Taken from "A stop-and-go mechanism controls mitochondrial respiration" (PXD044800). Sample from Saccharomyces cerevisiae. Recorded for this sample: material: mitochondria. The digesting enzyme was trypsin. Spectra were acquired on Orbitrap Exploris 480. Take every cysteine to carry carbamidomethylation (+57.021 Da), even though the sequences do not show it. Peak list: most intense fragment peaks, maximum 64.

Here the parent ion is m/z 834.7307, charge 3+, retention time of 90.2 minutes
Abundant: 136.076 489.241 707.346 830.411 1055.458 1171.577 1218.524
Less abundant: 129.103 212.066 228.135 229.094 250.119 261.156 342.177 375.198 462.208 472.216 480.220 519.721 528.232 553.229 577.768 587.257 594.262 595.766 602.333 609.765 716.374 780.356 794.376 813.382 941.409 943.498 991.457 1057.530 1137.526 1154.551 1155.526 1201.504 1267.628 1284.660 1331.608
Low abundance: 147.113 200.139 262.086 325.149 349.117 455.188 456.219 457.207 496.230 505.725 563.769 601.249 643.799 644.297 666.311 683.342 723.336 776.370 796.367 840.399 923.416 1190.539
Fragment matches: y1+ +K 147.11 | y2+ +N 261.16 | y3+ +N 375.20 | y4+ +N 489.24 | y5+ +I 602.33 | y6+ +N 716.37 | y7+ +N 830.41 | y8+ +I 943.50 | y9+ +N 1057.53 | y10+ +N 1171.58 | y11+ +I 1284.66 | b2+ +LN 228.14 | b4+ +DH 480.22 | b5+ +N 594.26 | b6+ +I 707.35 | b7+ +S 794.38 | b8+ +M(+15.99) 941.41 | b9+ +N 1055.46 | b9++ 528.23 | b10+ +Y 1218.52 | b10++ 609.77 | b11+ +I 1331.61 | b11++ 666.31 | b12++ +N 723.34 | b13++ +N 780.36 | y1-H2O+ 129.10 | y4-NH3+ 472.22 | y7-NH3+ 813.38 | y10-NH3+ 1154.55 | y11-NH3+ 1267.63 | b3-H2O+ 325.15 | b4-H2O+ 462.21 | b7-H2O+ 776.37 | b8-H2O+ 923.42 | b9-CH4SO+ 991.46 | b9-NH3++ 519.72 | b10-NH3+ 1201.50 | b10-NH3++ 601.25 | a2+ 200.14 | int(NN) 229.09 | int(M(+15.99)N) 262.09 | int(INN) 342.18 | int(SM(+15.99)N) 349.12 | int(NNIN) 456.22 | imm. Y 136.08
Candidate: LNDHNISM(+15.99)NYINNINNINNNK 0.99
Modifications: oxidation on M8 | Calculated mass: 2501.1717 Da | Share of listed intensity explained: 83% | Protein's organism: Saccharomyces cerevisiae | Neutral mass: 2501.170 Da | Residues the ladder does not order: L1-N2, D3-H4